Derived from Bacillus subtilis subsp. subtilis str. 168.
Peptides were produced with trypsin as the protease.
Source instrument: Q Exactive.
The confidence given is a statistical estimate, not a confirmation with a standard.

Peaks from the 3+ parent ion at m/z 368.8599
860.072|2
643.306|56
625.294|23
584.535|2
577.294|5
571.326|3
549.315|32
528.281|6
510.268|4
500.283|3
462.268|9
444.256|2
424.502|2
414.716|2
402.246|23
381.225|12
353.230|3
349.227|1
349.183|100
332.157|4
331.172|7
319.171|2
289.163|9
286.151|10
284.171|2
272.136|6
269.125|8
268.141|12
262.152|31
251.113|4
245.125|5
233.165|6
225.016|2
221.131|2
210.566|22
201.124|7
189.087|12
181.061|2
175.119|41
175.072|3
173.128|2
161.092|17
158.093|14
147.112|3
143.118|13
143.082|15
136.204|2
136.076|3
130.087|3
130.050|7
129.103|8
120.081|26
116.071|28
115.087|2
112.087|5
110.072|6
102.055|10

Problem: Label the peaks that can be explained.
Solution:
m/z 175.12: y1 +R
m/z 262.15: y2 +S
m/z 349.18: y3 +S
m/z 462.27: y4 +L
m/z 577.29: y5 +D
m/z 286.15: b2 +ER
m/z 528.28: b4 +LE
m/z 643.31: b5 +D
m/z 158.09: y1-NH3
m/z 245.13: y2-NH3
m/z 331.17: y3-H2O
m/z 332.16: y3-NH3
m/z 444.26: y4-H2O
m/z 268.14: b2-H2O
m/z 269.13: b2-NH3
m/z 381.23: b3-H2O
m/z 510.27: b4-H2O
m/z 625.29: b5-H2O
m/z 102.06: a1
m/z 500.28: a4
m/z 173.13: LS-CO internal
m/z 175.07: SS internal
m/z 201.12: LS internal
m/z 112.09: R-NH3 immonium

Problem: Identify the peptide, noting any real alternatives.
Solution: ERLEDLSSR (0.99)